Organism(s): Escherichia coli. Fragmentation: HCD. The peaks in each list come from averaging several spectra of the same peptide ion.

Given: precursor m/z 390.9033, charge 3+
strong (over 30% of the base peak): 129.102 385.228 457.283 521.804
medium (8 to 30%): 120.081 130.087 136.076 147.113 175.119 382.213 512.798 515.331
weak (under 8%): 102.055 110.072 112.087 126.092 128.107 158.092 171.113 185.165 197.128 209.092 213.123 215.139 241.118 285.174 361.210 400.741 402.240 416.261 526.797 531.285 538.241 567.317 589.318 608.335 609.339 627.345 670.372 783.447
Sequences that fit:
- KEILRDQLR: 0.99
PTMs: none; Formula: C50H91N17O15; Calculated mass: 1169.6881 Da; Intensity explained: 55%
Explained peaks: 175.119 -> y1, 416.261 -> y3, 531.285 -> y4, 400.741 -> y6^2, 457.283 -> y7^2, 521.804 -> y8^2, 158.092 -> y1-NH3, 783.447 -> y6-NH3, 512.798 -> y8-H2O^2, 241.118 -> b2-NH3, 385.228 -> parent-NH3^3, 102.055 -> immonium E, 112.087 -> immonium R-NH3